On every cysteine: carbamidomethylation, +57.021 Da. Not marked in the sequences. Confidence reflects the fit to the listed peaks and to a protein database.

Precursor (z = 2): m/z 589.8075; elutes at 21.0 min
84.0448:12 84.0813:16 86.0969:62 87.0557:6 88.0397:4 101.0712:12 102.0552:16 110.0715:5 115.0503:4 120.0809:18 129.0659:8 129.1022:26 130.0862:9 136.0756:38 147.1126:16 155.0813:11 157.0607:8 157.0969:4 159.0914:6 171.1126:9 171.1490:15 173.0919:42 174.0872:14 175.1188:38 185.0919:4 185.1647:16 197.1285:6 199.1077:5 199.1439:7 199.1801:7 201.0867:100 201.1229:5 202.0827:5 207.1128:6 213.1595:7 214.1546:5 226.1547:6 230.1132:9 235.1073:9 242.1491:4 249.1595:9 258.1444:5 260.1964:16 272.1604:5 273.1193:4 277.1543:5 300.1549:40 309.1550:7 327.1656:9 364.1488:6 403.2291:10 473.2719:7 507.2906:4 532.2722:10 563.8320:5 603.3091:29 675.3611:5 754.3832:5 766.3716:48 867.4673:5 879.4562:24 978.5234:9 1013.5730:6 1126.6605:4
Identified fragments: 201.09 = b2, 86.10 = L/I immonium, 766.37 = y6, 173.09 = a2, 300.15 = b3, 136.08 = Y immonium, 175.12 = y1, 603.31 = y5, 879.46 = y7, 185.16 = int(VL-CO), 102.06 = E immonium, 84.04 = E-H2O immonium, 403.23 = y3, 532.27 = y4, 978.52 = y8, 249.16 = int(LY-CO), 235.11 = int(YA), 213.16 = int(VL), 364.15 = int(YAE), 207.11 = int(YA-CO), 277.15 = int(LY), 272.16 = a3, 88.04 = D immonium, 273.12 = y2-NH3
Top hit: AEVLYAEIDR
Reliability: very high
Modified residues: none
Chemical formula: C52H83N13O18
Monoisotopic mass: 1177.5979 Da
Precursor mass error: +2.2 ppm
Explained intensity: 63%
Backbone bonds with an ion: 7 of 9
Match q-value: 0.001
Residues the ladder does not order: A1-E2, I8-D9

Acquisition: The proteins were cleaved with trypsin. Recorded with HCD fragmentation (instrument: Q Exactive).